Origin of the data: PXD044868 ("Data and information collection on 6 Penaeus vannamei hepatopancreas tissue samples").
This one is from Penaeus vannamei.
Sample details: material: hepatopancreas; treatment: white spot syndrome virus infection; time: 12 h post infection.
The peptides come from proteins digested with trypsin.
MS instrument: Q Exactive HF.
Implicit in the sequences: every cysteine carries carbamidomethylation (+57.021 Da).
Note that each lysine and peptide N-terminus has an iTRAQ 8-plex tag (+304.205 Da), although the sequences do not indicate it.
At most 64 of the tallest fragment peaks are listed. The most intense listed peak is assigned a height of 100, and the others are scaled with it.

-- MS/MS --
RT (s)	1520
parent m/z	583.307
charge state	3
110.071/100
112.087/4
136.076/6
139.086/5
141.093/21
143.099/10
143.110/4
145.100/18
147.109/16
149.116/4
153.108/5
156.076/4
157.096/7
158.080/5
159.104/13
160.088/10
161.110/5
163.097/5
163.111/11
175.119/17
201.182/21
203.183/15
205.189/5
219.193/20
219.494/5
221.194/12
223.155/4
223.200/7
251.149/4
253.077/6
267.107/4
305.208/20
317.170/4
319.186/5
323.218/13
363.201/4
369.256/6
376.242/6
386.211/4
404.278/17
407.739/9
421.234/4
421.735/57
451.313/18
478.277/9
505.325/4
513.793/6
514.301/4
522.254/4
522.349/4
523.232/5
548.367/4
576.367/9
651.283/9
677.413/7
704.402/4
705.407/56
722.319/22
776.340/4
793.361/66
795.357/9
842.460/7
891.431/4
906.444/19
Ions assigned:
| m/z | ion |
|---|---|
| 175.119 | y1 +R |
| 523.232 | y4 +TCS |
| 651.283 | y5 +Q |
| 722.319 | y6 +A |
| 793.361 | y7 +A |
| 906.444 | y8 +I |
| 522.254 | y9 2+ +H |
| 404.278 | b1 +V |
| 505.325 | b2 +T |
| 576.367 | b3 +A |
| 705.407 | b4 +E |
| 842.460 | b5 +H |
| 421.735 | b5 2+ |
| 478.277 | b6 2+ +I |
| 513.793 | b7 2+ +A |
| 776.340 | y7-NH3 |
| 548.367 | a3 |
| 677.413 | a4 |
| 223.155 | internal HI-CO |
| 251.149 | internal HI |
| 267.107 | internal EH |
| 110.071 | immonium H |
| 112.087 | immonium R-NH3 |
Peptide candidates:
1) VTAEHIAAQTCSR (prob. 99%)
Molecular formula: C65[13C]7H122N23[15N]O24S
Calculated monoisotopic mass: 1746.8990 Da
Explained intensity: 55%
Bond coverage: 10 of 12
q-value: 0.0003
Measured neutral mass: 1746.899 Da